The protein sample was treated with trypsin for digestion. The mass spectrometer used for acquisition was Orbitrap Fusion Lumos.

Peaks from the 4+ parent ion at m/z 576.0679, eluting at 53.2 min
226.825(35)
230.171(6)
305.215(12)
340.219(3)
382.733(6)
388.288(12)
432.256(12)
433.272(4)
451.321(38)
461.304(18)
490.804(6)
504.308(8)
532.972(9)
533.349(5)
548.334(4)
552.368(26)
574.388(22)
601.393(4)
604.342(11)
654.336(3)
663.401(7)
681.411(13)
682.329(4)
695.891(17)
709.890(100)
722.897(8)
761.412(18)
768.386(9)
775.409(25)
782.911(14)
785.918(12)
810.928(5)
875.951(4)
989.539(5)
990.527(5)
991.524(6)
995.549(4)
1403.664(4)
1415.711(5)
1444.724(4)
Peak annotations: [(451.321, "y1 +K[TMTpro]"), (552.368, "y2 +T"), (681.411, "y3 +E"), (782.911, "y11++"), (461.304, "b2 +[TMTpro]-GV"), (574.388, "b3 +I"), (604.342, "b8++"), (709.890, "b10++ +PN"), (775.409, "b11++ +M"), (810.928, "b12++ +A"), (663.401, "y3-H2O"), (305.215, "whole tag")]
Candidates:
1) [TMTpro]-GVIYQGREPNMAETK[TMTpro] 99%
Modified residues: a TMTpro tag on the N-terminus and a TMTpro tag on K15
Elemental formula: C88[13C]14H167N23[15N]4O30S
Share of listed intensity explained: 57%
Backbone bonds with an ion: 9 of 14
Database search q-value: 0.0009
Order not fixed by the main ion series: G1-V2, Q5-E8, P9-N10